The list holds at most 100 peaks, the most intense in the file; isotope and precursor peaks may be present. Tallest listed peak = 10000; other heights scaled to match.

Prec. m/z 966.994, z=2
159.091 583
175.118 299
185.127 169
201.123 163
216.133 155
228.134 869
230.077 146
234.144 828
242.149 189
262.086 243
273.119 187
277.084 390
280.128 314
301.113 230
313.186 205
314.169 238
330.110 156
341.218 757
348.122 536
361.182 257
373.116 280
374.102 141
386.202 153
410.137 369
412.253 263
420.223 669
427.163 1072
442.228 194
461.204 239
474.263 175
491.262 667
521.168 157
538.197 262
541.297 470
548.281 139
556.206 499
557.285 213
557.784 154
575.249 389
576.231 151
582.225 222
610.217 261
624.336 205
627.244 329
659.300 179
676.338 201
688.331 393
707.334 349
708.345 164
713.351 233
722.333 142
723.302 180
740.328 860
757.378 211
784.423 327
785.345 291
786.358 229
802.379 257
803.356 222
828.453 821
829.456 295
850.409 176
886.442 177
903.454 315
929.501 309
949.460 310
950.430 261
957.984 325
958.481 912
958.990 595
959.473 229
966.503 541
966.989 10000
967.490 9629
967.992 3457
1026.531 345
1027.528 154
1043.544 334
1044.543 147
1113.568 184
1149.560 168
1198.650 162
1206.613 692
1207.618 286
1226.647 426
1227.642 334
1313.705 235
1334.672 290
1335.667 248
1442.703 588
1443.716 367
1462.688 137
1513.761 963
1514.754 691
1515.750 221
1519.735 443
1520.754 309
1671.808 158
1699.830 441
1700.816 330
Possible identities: {"RVSAGLAENQSLSEAWSK": "secure, 99%"}
PTMs: none
Explained intensity: 65%
Backbone bonds with an ion: 10 of 17
Protein: Photosystem II CP47 reaction center protein (psbB, Q3C1K3)
Residues: 287-304
Observed mass: 1931.973 Da
Order taken from the database: R1-A4, L6-E8, N9-Q10, S17-K18
Fragment ions: 966.989 precursor²⁺, 967.490 precursor²⁺ iso1, 967.992 precursor²⁺ iso2, 1513.761 b15, 958.481 precursor-NH3²⁺, 234.144 y2, 1514.754 b15 iso1, 420.223 y3, 491.262 y4, 958.990 precursor-NH3²⁺ iso1, 1442.703 b14, 159.091 immonium W, 1519.735 y14, 1699.830 b16, 1226.647 b12, 1443.716 b14 iso1, 707.334 y6, 1026.531 b10, 1227.642 b12 iso1, 784.423 b8, 957.984 precursor-H2O²⁺, 314.169 int. LAE, 1313.705 b13, 713.351 b14-NH3²⁺, 1515.750 b15 iso2, 557.285 b11²⁺, 757.378 b15²⁺, 313.186 int. AGLA, 242.149 int. AGL, 1113.568 b11, 850.409 b16²⁺, 1149.560 y10, 1198.650 a12, 216.133 y2-H2O, 557.784 b11²⁺ iso1, 1027.528 b10 iso1, 548.281 b11-H2O²⁺, 1462.688 y13

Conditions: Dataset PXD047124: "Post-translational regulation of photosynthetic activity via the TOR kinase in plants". Material from Nicotiana benthamiana was analysed. The study asks how TOR kinase regulates the chloroplast ppGpp synthase RSH3. Proteomic runs in Nicotiana benthamiana leaves test proximity labelling of proteins by TurboID-LST8 against a TurboID-YFP control (with or without co-expressed RSH3-GFP, 30 min or 2 h biotin). They also map phosphosites on immunoprecipitated RSH3 N-terminal region-GFP after TOR inhibition with AZD-8055 or a mock control. Sample conditions: material: leaf; treatment: biotin labelling; time: 2 h; extract: streptavidin enrichment of biotinylated proteins. The protease here was trypsin. Precursors were fragmented using HCD; instrument: Q Exactive.